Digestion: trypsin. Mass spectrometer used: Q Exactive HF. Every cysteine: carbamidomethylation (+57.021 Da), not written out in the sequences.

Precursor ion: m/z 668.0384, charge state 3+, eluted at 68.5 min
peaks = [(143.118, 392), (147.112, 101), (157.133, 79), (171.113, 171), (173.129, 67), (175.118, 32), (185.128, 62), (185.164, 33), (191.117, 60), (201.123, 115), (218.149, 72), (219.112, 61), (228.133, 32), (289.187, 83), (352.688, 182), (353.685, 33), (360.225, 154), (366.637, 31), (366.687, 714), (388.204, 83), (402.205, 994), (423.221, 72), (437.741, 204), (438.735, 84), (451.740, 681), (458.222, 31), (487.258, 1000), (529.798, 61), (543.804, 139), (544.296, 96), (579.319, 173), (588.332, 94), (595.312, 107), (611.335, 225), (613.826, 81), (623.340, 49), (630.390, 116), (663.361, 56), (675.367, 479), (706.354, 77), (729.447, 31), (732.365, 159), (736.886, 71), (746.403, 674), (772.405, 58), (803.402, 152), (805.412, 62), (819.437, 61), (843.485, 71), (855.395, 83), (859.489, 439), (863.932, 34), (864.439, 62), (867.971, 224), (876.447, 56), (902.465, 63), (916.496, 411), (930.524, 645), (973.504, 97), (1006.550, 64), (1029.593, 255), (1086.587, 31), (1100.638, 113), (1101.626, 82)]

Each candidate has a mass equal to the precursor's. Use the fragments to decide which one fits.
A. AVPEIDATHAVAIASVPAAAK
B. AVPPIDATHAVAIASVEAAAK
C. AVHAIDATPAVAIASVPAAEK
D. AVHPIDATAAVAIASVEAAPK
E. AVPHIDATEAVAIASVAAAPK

B, i.e. AVPPIDATHAVAIASVEAAAK.

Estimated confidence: very strong
Peak annotations: 147.112 is y1 | 218.149 is y2 | 289.187 is y3 | 360.225 is y4 | 588.332 is y6 | 675.367 is y7 | 746.403 is y8 | 859.489 is y9 | 930.524 is y10 | 1029.593 is y11 | 1100.638 is y12 | 819.437 is y17++ | 867.971 is y18++ | 916.496 is y19++ | 611.335 is y19+++ | 171.113 is b2 | 902.465 is b9 | 451.740 is b9++ | 973.504 is b10 | 487.258 is b10++ | 201.123 is y2-NH3 | 143.118 is a2 | 157.133 is int AI-CO | 185.128 is int AI | 423.221 is int PPID | 595.312 is int PPIDAT